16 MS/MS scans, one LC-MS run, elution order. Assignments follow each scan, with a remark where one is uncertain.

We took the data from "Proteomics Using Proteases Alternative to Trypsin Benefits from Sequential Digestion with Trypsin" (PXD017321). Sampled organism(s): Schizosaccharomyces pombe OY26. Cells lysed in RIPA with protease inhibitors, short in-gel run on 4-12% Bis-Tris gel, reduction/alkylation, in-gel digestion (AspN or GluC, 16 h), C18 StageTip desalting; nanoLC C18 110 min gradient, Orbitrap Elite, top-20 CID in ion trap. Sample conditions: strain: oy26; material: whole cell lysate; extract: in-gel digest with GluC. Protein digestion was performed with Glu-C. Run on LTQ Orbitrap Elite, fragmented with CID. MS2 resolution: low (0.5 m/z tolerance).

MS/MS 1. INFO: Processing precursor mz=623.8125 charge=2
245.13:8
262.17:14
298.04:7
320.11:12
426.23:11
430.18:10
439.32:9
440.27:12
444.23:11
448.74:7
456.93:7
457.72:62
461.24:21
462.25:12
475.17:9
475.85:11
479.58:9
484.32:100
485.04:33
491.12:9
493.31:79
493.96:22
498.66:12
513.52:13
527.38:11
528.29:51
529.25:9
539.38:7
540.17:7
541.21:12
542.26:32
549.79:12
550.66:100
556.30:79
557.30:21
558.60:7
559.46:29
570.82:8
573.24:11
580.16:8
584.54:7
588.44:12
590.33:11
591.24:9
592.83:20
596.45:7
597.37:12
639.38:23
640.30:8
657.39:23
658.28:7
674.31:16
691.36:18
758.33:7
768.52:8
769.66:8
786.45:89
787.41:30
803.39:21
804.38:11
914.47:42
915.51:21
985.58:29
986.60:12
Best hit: RYHVTEKANE (confidence 0.99)
Molecular formula: C53H83N17O18; Precursor error: +0.2 ppm; Order taken from the database: R1-Y2, H3-V4, N9-E10
Peak assignments: {"y2-NH3": 245.13, "y2": 262.17, "b2": 320.11, "b3-H2O": 439.32, "b3-NH3": 440.27, "y4-NH3": 444.23, "b7(2+)": 457.72, "y4": 461.24, "b8(2+)": 493.31, "b4-NH3": 539.38, "b4": 556.30, "b4 iso1": 557.30, "y5": 590.33, "b5-H2O": 639.38, "b5-H2O iso1": 640.30, "b5": 657.39, "b5 iso1": 658.28, "y6-NH3": 674.31, "y6": 691.36, "b6-H2O": 768.52, "b6": 786.45, "b6 iso1": 787.41, "b7": 914.47, "b7 iso1": 915.51, "b8": 985.58, "b8 iso1": 986.60}

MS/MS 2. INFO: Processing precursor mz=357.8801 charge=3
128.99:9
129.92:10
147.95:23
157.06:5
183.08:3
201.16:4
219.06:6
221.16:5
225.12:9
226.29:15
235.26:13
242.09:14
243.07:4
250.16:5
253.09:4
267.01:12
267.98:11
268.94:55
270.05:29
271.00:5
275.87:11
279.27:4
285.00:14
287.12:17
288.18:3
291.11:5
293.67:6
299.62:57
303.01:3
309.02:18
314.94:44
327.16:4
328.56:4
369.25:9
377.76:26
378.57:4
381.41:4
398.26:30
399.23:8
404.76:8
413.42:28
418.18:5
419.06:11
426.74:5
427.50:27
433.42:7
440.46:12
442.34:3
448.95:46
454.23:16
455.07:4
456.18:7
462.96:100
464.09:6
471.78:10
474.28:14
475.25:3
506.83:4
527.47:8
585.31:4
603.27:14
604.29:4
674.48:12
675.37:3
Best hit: RIKAERVAE (confidence 0.99)
Molecular formula: C45H82N16O14; Precursor error: -1.1 ppm; Order taken from the database: R1-K3
Peak assignments: {"a1": 128.99, "y1-H2O": 129.92, "y1": 147.95, "y2": 219.06, "b4-H2O(2+)": 226.29, "b4(2+)": 235.26, "a2": 242.09, "b2-NH3": 253.09, "b5(2+)": 299.62, "b8(3+)": 309.02, "b6(2+)": 377.76, "b3": 398.26, "b3 iso1": 399.23, "b7(2+)": 427.50, "b8(2+)": 462.96, "y4": 474.28, "y4 iso1": 475.25, "y5": 603.27, "y5 iso1": 604.29, "y6": 674.48, "y6 iso1": 675.37}

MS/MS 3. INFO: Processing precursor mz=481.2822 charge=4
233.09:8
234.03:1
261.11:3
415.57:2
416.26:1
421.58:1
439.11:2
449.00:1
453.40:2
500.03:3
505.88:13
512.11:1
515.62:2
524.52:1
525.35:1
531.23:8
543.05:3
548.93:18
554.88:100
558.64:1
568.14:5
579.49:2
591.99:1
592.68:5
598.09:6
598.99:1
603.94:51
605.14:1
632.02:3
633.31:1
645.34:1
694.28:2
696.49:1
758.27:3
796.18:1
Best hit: LFASLKKSASQKKSAAKE (confidence 0.90)
Molecular formula: C85H148N24O26; Precursor error: +0.0 ppm; Order taken from the database: S4-K6, S8-K17
Peak assignments: {"a2": 233.09, "b2": 261.11, "y15(3+)": 531.23, "y16-H2O(3+)": 548.93, "y16(3+)": 554.88, "y11(2+)": 568.14, "b17(3+)": 592.68, "y17(3+)": 603.94, "y12(2+)": 632.02}

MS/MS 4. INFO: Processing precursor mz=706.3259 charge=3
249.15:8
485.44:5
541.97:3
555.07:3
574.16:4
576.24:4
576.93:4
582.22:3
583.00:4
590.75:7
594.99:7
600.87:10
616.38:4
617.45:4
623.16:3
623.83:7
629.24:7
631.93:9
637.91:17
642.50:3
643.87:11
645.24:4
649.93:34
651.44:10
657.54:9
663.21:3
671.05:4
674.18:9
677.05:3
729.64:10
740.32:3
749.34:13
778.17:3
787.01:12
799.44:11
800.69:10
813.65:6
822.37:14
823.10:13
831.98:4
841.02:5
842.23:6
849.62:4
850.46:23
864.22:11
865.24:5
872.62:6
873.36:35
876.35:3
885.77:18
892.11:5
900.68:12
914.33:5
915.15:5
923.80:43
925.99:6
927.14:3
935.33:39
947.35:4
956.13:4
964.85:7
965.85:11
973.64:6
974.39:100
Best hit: AVTTTADNKDEEKNDHVTE (confidence 0.99)
Molecular formula: C85H137N25O38; Precursor error: +0.1 ppm; Order taken from the database: A1-V2, N8-H16
Peak assignments: {"y2": 249.15, "y17(3+)": 649.93, "b18(3+)": 657.54, "y12(2+)": 729.64, "y13(2+)": 787.01, "y14(2+)": 822.37, "y15(2+)": 873.36, "b16(2+)": 885.77, "y16(2+)": 923.80, "b17(2+)": 935.33, "y17(2+)": 974.39}

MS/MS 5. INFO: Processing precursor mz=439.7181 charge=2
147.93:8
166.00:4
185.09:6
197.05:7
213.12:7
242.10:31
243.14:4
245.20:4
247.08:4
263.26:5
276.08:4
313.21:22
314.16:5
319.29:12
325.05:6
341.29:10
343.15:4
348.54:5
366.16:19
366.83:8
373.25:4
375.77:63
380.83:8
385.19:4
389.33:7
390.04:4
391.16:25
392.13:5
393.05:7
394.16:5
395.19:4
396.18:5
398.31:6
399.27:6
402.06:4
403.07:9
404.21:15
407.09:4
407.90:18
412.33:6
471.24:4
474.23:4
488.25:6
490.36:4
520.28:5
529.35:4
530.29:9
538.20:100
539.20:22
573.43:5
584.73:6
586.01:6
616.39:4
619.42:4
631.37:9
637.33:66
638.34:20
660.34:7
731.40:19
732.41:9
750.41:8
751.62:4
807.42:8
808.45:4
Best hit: AGLVM(ox)KDE (confidence 0.99)
Molecular formula: C36H63N9O14S; Precursor error: +0.1 ppm; Order taken from the database: none
Peak assignments: {"b3": 242.10, "y2-H2O": 245.20, "a4": 313.21, "y5(2+)": 319.29, "b4": 341.29, "y3-H2O": 373.25, "y6(2+)": 375.77, "y3": 391.16, "y3 iso1": 392.13, "y7(2+)": 404.21, "b5": 488.25, "y4-H2O": 520.28, "y4": 538.20, "y4 iso1": 539.20, "b6": 616.39, "y5": 637.33, "y5 iso1": 638.34, "b7": 731.40, "y6": 750.41, "y7": 807.42, "y7 iso1": 808.45}

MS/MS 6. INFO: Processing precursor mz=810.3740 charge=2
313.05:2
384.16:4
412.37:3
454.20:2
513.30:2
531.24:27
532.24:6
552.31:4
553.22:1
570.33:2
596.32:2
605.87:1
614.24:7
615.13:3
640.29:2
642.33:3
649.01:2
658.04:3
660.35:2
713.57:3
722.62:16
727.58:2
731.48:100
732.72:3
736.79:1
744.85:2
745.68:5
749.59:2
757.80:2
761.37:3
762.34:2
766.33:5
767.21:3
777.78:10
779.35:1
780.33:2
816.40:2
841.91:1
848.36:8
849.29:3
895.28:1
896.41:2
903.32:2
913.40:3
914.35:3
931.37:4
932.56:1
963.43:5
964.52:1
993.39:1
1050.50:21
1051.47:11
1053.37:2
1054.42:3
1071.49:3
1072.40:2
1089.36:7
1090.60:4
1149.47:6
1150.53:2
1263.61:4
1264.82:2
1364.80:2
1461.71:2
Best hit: SAPTNVSDSTEPKASE (confidence 0.99)
Molecular formula: C65H106N18O30; Precursor error: +0.8 ppm; Order taken from the database: S1-A2, P3-T4, P12-E16
Peak assignments: {"b5-NH3": 454.20, "y5": 531.24, "y5 iso1": 532.24, "b6-H2O": 552.31, "b6": 570.33, "b7-NH3": 640.29, "y6-H2O": 642.33, "y6": 660.35, "y14-H2O(2+)": 722.62, "y14(2+)": 731.48, "y15-H2O(2+)": 757.80, "y7": 761.37, "y7 iso1": 762.34, "y8": 848.36, "y8 iso1": 849.29, "y9": 963.43, "y9 iso1": 964.52, "y10": 1050.50, "y10 iso1": 1051.47, "b11-H2O": 1071.49, "b11": 1089.36, "y11": 1149.47, "y11 iso1": 1150.53, "y12": 1263.61}

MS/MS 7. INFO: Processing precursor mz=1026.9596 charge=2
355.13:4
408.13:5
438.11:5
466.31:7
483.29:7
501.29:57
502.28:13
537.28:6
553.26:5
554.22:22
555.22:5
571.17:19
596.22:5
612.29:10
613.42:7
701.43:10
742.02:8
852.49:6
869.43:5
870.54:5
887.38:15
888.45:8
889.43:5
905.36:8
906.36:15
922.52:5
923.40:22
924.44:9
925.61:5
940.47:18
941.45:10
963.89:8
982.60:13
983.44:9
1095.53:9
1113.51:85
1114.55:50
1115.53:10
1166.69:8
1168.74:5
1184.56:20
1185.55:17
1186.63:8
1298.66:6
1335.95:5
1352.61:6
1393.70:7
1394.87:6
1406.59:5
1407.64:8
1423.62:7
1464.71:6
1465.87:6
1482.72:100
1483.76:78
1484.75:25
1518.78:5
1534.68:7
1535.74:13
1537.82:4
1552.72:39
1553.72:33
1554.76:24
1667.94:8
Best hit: GAQENAPSNAPEGEAEPKADA (confidence 0.99)
Molecular formula: C83H129N25O36; Precursor error: +0.7 ppm; Order taken from the database: G1-N5, P7-S8, P11-E12, G13-E14, P17-D20
Peak assignments: {"y5": 501.29, "y5 iso1": 502.28, "b6-H2O": 553.26, "b6-NH3": 554.22, "b6-NH3 iso1": 555.22, "b6": 571.17, "y6-H2O": 612.29, "y7": 701.43, "y15(2+)": 742.02, "b9-NH3": 852.49, "y9": 887.38, "y9 iso1": 888.45, "b10-H2O": 922.52, "b10-NH3": 923.40, "b10-NH3 iso1": 924.44, "b10": 940.47, "b10 iso1": 941.45, "b20(2+)": 982.60, "y11-H2O": 1095.53, "y11": 1113.51, "y11 iso1": 1114.55, "b12 or y12-H2O": 1166.69, "y12": 1184.56, "y12 iso1": 1185.55, "y13": 1298.66, "b14": 1352.61, "b15-NH3": 1406.59, "b15": 1423.62, "y15-H2O": 1464.71, "y15-H2O iso1": 1465.87, "y15": 1482.72, "y15 iso1": 1483.76, "b16-H2O": 1534.68, "y16-H2O or b16-NH3": 1535.74, "b16": 1552.72, "y16": 1553.72, "y16 iso1": 1554.76}

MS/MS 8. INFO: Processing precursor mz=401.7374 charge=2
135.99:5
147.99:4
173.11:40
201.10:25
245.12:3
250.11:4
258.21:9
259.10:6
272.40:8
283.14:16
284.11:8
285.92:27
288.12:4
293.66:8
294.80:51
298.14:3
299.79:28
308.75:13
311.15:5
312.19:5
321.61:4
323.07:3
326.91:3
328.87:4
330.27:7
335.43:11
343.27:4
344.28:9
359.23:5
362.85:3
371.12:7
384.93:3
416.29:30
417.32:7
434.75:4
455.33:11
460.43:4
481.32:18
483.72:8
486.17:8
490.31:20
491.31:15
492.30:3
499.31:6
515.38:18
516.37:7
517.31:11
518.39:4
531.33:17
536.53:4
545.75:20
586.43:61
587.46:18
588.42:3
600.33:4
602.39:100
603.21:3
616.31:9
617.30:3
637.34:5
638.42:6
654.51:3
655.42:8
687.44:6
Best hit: SLAAKLAE (confidence 0.55); alternatively SLAAKEAI (confidence 0.20); alternatively another sequence or form (confidence 0.25)
Peak assignments for the leading candidate: {"y1": 147.99, "a2": 173.11, "b2": 201.10, "b4": 343.27, "y5": 531.33, "y6": 602.39, "y6 iso1": 603.21, "b7-H2O": 637.34, "b7-NH3": 638.42, "b7": 655.42}

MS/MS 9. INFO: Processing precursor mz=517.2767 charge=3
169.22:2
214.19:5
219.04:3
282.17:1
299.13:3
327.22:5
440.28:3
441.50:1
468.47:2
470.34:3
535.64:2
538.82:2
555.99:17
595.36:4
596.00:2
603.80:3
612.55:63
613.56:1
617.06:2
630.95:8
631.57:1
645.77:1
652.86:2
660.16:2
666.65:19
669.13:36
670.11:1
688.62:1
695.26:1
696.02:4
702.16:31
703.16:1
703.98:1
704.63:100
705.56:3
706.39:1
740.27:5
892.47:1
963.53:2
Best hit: AAALIKQGC(cam)RYVAE (confidence 0.99)
Molecular formula: C67H112N20O20S; Precursor error: +0.0 ppm; Order taken from the database: K6-Y11
Peak assignments: {"b3": 214.19, "y2": 219.04, "a4": 299.13, "b4": 327.22, "b5": 440.28, "y9(2+)": 555.99, "y10(2+)": 612.55, "b11(2+)": 617.06, "b12(2+)": 666.65, "y11(2+)": 669.13, "b13(2+)": 702.16, "y12(2+)": 704.63, "y13(2+)": 740.27}

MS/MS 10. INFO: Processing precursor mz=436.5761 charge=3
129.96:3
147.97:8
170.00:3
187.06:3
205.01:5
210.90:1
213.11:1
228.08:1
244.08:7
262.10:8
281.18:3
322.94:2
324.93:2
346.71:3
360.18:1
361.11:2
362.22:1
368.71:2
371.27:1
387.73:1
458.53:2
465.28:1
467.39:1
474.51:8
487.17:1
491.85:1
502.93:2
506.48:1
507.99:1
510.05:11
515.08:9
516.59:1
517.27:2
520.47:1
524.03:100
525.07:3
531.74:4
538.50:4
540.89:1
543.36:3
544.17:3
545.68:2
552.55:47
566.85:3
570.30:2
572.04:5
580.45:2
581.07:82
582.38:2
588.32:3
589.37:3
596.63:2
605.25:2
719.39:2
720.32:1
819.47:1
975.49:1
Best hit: VKTIFMRAVGGE (confidence 0.99)
Molecular formula: C58H98N16O16S; Precursor error: -0.2 ppm; Order taken from the database: V1-F5, R7-A8
Peak assignments: {"y1-H2O": 129.96, "y1": 147.97, "y2-H2O": 187.06, "y2": 205.01, "y3-H2O": 244.08, "y3": 262.10, "y4": 361.11, "b8(2+)": 474.51, "b9-H2O(2+)": 515.08, "b9(2+)": 524.03, "y10-H2O(2+)": 531.74, "b10-H2O(2+)": 543.36, "b10(2+)": 552.55, "b11(2+)": 581.07, "y6": 588.32, "b5": 589.37, "y7": 719.39}

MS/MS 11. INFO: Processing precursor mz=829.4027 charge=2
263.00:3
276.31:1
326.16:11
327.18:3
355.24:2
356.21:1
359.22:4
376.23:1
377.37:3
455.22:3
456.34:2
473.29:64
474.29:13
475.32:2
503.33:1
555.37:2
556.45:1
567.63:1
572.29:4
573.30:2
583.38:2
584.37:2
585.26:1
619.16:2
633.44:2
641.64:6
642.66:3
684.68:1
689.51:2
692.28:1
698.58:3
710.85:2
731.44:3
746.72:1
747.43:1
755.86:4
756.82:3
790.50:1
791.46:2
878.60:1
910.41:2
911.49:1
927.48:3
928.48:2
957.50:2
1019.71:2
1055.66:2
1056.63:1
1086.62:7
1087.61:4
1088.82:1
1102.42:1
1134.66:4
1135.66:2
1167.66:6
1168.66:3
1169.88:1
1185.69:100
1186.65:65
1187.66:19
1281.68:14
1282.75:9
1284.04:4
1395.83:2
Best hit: FGATPEKPEEVPLDE (confidence 0.99)
Molecular formula: C74H112N16O27; Precursor error: +1.5 ppm; Order taken from the database: F1-T4, P8-E9, D14-E15
Peak assignments: {"y2": 263.00, "b4-H2O": 359.22, "y3": 376.23, "b4": 377.37, "y4-H2O": 455.22, "y4": 473.29, "b5": 474.29, "b5 iso1": 475.32, "y5": 572.29, "y5 iso1": 573.30, "b7": 731.44, "y8": 927.48, "y8 iso1": 928.48, "b9": 957.50, "y9": 1055.66, "y9 iso1": 1056.63, "b10": 1086.62, "b10 iso1": 1087.61, "b11": 1185.69, "b11 iso1": 1186.65, "y11": 1281.68}

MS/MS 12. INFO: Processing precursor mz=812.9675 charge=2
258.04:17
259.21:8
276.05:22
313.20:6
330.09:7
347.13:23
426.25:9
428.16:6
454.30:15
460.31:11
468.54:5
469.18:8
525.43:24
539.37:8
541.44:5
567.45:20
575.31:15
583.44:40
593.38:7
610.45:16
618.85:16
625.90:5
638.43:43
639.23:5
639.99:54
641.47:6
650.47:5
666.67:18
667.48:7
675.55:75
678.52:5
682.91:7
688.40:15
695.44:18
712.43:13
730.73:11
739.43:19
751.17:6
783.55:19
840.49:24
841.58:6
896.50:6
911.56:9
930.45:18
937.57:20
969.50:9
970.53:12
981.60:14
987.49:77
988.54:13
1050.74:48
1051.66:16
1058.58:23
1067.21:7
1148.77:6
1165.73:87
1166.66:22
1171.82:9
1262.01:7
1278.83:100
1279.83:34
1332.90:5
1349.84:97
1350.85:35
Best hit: GIVIALAGNKLDLAQE (confidence 0.99)
Molecular formula: C72H125N19O23; Precursor error: +0.5 ppm; Order taken from the database: G1-A5, N9-K10
Peak assignments: {"y2-H2O": 258.04, "y2": 276.05, "y3-NH3": 330.09, "y3": 347.13, "a5": 426.25, "b5": 454.30, "y4": 460.31, "a6": 539.37, "b6": 567.45, "y5": 575.31, "b12(2+)": 583.44, "a7": 610.45, "b7": 638.43, "b13(2+)": 639.99, "b14(2+)": 675.55, "y6": 688.40, "b8": 695.44, "b15(2+)": 739.43, "y8": 930.45, "b10": 937.57, "y9-H2O": 969.50, "y9-NH3": 970.53, "y9": 987.49, "y9 iso1": 988.54, "b11": 1050.74, "b11 iso1": 1051.66, "y10": 1058.58, "b12-NH3": 1148.77, "b12": 1165.73, "b12 iso1": 1166.66, "y11": 1171.82, "b13": 1278.83, "b13 iso1": 1279.83, "b14-NH3": 1332.90, "b14": 1349.84, "b14 iso1": 1350.85}

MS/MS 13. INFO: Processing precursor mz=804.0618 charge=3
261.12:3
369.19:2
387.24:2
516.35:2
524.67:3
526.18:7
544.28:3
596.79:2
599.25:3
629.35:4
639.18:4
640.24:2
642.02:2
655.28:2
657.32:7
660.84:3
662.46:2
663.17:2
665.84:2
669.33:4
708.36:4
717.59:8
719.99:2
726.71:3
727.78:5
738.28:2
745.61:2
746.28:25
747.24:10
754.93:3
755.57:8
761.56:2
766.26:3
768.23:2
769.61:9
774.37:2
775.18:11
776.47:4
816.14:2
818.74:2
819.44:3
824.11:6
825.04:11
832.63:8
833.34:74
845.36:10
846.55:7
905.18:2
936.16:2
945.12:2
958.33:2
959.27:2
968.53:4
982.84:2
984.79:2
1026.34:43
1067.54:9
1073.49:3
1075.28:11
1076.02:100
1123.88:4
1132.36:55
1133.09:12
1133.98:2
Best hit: LQRGLNNC(cam)FAYDIVPSSDVIE (confidence 0.90)
Molecular formula: C105H164N28O35S; Precursor error: +0.0 ppm; Order taken from the database: L1-Y11, D12-I13, P15-S17
Peak assignments: {"y2": 261.12, "y5-H2O": 544.28, "b11(2+)": 669.33, "y7": 746.28, "y7 iso1": 747.24, "b13-NH3(2+)": 775.18, "b14(2+)": 833.34, "y8": 845.36, "b17(2+)": 968.53, "b18(2+)": 1026.34, "y10": 1073.49, "b19(2+)": 1075.28, "b20(2+)": 1132.36}

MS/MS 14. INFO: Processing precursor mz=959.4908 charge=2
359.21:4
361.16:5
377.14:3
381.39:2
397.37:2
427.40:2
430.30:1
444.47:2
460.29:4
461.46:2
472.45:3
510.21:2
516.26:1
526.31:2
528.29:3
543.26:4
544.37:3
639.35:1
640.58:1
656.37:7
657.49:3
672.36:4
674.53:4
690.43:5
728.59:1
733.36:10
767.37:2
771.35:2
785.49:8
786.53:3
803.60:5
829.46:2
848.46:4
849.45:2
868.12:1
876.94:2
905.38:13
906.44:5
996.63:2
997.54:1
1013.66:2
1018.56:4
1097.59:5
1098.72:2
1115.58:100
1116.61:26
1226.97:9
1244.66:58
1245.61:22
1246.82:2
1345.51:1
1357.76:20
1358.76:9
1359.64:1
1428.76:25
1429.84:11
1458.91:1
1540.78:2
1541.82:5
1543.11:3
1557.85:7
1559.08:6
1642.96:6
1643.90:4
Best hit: FQTIAIEPLGDC(cam)IVGRE (confidence 0.99)
Molecular formula: C84H136N22O27S; Precursor error: +0.2 ppm; Order taken from the database: F1-Q2, C12-I13, G15-E17
Peak assignments: {"b3-H2O": 359.21, "y3": 361.16, "b3": 377.14, "y4": 460.29, "b5-H2O": 543.26, "b6-H2O": 656.37, "b6": 674.53, "y6": 733.36, "b7-H2O": 785.49, "b7": 803.60, "y7": 848.46, "y7 iso1": 849.45, "y8": 905.38, "y8 iso1": 906.44, "b9-NH3": 996.63, "b9-NH3 iso1": 997.54, "b9": 1013.66, "y9": 1018.56, "y10-H2O": 1097.59, "y10-H2O iso1": 1098.72, "y10": 1115.58, "y10 iso1": 1116.61, "y11": 1244.66, "y11 iso1": 1245.61, "y12": 1357.76, "y12 iso1": 1358.76, "y13": 1428.76, "y13 iso1": 1429.84, "b14-NH3": 1540.78, "y14": 1541.82, "b14": 1557.85, "y15": 1642.96, "y15 iso1": 1643.90}

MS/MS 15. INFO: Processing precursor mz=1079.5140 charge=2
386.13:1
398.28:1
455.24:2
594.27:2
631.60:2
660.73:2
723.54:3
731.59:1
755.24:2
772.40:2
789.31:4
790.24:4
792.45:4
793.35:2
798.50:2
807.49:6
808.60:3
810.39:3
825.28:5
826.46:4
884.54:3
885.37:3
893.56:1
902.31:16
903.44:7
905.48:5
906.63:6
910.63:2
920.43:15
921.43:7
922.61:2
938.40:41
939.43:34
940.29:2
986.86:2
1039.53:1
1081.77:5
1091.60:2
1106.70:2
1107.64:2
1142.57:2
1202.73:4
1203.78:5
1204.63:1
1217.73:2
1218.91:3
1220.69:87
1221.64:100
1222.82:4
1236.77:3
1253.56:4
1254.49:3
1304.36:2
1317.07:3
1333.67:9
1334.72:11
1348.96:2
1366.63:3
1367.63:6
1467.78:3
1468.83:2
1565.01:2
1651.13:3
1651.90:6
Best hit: SEQYSTEIPAFLTSNTLQE (confidence 0.90)
Molecular formula: C94H144N22O36; Precursor error: +1.0 ppm; Order taken from the database: S1-E7, P9-F11, S14-E19
Peak assignments: {"y7": 792.45, "y7 iso1": 793.35, "b7": 825.28, "y8": 905.48, "b8-H2O": 920.43, "b8": 938.40, "y11-H2O": 1202.73, "y11": 1220.69, "b11": 1253.56, "b11 iso1": 1254.49, "y12": 1333.67, "b12": 1366.63, "b13": 1467.78, "b13 iso1": 1468.83}

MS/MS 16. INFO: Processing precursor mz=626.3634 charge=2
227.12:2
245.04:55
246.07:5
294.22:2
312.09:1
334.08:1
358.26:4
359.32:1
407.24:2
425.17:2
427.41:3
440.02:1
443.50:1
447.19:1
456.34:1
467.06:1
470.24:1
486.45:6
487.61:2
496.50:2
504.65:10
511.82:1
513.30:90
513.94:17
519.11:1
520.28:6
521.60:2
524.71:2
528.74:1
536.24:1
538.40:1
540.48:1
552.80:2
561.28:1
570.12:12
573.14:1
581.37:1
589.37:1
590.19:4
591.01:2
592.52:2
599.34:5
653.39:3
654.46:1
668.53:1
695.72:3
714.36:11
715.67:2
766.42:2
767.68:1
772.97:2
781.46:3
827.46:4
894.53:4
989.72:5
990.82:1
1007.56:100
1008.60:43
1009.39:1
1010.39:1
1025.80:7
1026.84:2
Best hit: (ac)-ALPTIDLKIPE (confidence 0.99)
Molecular formula: C58H98N12O18; Precursor error: +0.0 ppm; Order taken from the database: P3-T4, P10-E11
Peak assignments: {"y2": 245.04, "y3": 358.26, "y3 iso1": 359.32, "b4-H2O": 407.24, "y4": 486.45, "y4 iso1": 487.61, "b9(2+) or y9-H2O(2+)": 504.65, "y9(2+)": 513.30, "b5-H2O": 520.28, "y10(2+)": 570.12, "y5": 599.34, "b6": 653.39, "b6 iso1": 654.46, "y6": 714.36, "b7": 766.42, "y7": 827.46, "b8": 894.53, "b9-H2O": 989.72, "b9-H2O iso1": 990.82, "b9": 1007.56, "b9 iso1": 1008.60}